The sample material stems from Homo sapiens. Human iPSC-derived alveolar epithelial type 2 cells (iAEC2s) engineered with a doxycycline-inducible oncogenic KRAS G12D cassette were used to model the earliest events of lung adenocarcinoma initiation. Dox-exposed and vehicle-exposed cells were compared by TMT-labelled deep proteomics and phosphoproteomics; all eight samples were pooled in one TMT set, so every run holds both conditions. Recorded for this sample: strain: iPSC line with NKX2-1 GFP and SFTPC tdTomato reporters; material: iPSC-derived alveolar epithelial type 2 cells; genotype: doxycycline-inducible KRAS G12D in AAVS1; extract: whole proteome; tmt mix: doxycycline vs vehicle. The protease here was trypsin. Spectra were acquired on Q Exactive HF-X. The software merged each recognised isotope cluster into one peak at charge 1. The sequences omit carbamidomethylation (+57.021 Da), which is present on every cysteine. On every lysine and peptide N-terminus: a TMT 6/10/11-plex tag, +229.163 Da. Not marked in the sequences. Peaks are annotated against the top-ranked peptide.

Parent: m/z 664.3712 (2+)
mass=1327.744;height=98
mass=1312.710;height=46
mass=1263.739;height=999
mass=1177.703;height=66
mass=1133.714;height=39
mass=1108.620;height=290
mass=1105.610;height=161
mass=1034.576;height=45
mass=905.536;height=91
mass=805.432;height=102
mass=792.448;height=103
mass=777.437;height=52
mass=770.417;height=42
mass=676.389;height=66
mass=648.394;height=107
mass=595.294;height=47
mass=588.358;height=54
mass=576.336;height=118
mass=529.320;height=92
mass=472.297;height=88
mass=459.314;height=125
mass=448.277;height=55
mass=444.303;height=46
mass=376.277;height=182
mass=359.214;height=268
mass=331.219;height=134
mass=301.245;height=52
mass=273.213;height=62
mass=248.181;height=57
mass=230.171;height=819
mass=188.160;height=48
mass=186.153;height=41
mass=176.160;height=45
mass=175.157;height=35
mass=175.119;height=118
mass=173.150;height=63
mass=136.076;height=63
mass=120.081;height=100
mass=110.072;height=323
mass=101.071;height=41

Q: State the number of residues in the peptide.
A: The peptide has 7 residues.

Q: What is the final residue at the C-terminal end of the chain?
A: K = lysine.

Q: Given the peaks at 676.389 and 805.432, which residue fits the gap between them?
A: The gap equals 129.043 and corresponds to glutamate (E), which has a residue mass of 129.043.

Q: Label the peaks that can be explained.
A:
ion	m/z
y1 +K	376.277
b1 +E	359.214
b2 +L	472.297
b3 +G	529.320
b4 +F	676.389
b5 +E	805.432
y2-CH4SO	459.314
y3-CH4SO	588.358
y5-CH4SO	792.448
y6-CH4SO	905.536
a1	331.219
a2	444.303
a4	648.394
a5	777.437
precursor	1327.744
imm(F)	120.081
tag ion	230.171

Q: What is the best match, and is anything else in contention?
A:
1) ELGFEM(+15.99)K: 99%

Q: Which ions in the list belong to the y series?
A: y1.

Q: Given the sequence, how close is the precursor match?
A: Calculated m/z 664.3702 implies an error of +1.5 ppm.

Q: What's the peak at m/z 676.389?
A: The peak at m/z 676.389 is assigned to b4, which represents the first 4 residues (ELGF), charge 1+.

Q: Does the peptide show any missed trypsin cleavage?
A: None were missed.